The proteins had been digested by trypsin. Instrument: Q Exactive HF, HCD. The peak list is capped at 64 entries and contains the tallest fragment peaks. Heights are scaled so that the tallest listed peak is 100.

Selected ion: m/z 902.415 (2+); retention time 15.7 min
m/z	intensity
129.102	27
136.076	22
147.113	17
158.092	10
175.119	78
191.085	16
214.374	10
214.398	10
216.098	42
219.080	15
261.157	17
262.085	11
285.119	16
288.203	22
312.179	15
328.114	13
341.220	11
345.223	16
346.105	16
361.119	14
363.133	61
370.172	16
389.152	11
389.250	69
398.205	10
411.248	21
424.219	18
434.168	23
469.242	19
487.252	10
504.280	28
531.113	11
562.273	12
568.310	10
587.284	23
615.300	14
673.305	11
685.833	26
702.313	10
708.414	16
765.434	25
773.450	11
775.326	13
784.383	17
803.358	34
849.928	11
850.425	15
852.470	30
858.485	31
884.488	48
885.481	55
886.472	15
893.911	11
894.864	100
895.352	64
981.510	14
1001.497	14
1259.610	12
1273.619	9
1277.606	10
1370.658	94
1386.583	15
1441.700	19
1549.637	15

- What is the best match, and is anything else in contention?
  TNM[+15.9949]APGSQVVTDYYNK (99%)

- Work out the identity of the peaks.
  - y12, 1370.658
- b3, 363.133
- b2, 216.098
- y6, 803.358
- y1-H2O, 129.102
- y12 2+, 685.833
- b4, 434.168
- y4, 587.284
- imm Y, 136.076
- y13, 1441.700
- internal-PGSQV, 469.242
- y3, 424.219
- y1, 147.113
- y2, 261.157
- b3-NH3, 346.105
- b4-CH4SO, 370.172
- y8, 1001.497
- parent-NH3 2+, 893.911
- y5, 702.313
- internal-PGSQVV, 568.310
- y11, 1273.619

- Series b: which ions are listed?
  b2, b3 and b4.

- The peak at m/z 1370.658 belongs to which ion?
  The ion at m/z 1370.658 is y12, corresponding to the last 12 residues (PGSQVVTDYYNK), charge 1+.

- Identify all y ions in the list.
  y1, y2, y3, y4, y5, y6, y8, y11, y12 and y13.

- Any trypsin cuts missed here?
  None present.